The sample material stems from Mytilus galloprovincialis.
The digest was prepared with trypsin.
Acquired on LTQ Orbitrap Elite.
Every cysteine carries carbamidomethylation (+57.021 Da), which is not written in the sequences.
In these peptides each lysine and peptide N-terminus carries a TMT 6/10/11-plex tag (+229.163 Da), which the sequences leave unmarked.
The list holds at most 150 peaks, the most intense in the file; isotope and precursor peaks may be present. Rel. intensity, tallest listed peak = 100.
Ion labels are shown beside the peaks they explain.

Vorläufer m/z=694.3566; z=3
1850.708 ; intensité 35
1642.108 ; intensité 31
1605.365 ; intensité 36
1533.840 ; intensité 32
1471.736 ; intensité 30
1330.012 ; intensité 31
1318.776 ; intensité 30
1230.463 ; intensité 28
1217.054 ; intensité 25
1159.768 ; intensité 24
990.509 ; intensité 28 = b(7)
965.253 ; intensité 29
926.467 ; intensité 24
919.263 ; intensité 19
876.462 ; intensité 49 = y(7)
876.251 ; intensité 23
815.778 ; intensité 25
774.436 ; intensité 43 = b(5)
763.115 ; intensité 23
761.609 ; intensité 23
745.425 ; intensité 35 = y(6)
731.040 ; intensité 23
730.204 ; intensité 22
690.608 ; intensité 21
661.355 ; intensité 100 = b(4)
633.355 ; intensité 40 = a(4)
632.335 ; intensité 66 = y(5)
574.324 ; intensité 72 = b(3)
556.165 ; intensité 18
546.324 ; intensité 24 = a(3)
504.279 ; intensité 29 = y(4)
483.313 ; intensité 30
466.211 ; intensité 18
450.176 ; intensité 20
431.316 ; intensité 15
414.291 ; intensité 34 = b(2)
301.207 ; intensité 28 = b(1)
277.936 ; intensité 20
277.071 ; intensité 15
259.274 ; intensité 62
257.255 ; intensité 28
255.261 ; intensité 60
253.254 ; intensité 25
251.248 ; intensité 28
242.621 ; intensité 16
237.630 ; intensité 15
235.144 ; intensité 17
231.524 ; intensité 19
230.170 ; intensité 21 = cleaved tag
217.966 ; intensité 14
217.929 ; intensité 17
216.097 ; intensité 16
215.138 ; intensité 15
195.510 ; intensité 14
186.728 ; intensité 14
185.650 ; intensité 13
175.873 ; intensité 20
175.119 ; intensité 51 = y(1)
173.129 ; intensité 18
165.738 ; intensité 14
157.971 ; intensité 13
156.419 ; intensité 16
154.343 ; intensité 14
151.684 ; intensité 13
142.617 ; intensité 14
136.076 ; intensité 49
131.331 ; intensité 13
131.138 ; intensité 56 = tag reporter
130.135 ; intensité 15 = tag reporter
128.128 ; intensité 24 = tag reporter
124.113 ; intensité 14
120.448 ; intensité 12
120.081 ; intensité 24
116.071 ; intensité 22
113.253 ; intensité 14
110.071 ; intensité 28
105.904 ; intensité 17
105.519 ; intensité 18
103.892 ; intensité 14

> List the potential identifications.
ALCSITDNTMLQSIER, 99%

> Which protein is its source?
Coatomer subunit gamma (MGAL_10B001934, A0A8B6BSR2), residues 127 to 142.

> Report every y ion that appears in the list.
y1, y4, y5, y6 and y7.

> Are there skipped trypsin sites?
No missed cleavages.

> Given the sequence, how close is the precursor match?
Using the theoretical m/z of 694.3571, one obtains an error of -0.8 ppm.